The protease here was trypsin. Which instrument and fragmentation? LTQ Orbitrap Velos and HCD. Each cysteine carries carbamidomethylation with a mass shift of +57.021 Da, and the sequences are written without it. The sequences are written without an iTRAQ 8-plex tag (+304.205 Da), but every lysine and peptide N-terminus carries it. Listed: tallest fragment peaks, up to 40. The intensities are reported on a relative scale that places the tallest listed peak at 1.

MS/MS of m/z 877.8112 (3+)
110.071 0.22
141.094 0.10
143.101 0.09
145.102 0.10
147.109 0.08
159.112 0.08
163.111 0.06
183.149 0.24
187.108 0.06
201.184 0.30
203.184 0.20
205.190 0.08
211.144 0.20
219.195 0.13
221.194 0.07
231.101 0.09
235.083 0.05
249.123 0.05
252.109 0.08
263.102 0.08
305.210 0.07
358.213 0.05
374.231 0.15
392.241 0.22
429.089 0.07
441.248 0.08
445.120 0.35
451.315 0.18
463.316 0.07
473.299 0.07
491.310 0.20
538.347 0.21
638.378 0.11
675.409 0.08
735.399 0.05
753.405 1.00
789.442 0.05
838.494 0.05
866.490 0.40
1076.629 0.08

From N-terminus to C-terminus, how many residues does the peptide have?
The peptide is 17 residues long.

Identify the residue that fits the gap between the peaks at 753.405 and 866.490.
Subtraction gives 113.085, which matches the residue mass of leucine or isoleucine (L/I) (113.084).

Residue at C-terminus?
K, lysine.

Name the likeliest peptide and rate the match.
SVFDIPIFTEEFLNHSK, probability 0.99

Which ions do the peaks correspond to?
451.32 [y1 +K]; 538.35 [y2 +S]; 675.41 [y3 +H]; 789.44 [y4 +N]; 392.24 [b1 +S]; 491.31 [b2 +V]; 638.38 [b3 +F]; 753.41 [b4 +D]; 866.49 [b5 +I]; 1076.63 [b7 +PI]; 473.30 [b2-H2O]; 735.40 [b4-H2O]; 463.32 [a2]; 838.49 [a5]; 183.15 [int. IP-CO]; 211.14 [int. IP]; 249.12 [int. FT]; 252.11 [int. NH]; 263.10 [int. FD]; 358.21 [int. PIF]; 110.07 [imm. H]; 305.21 [intact tag]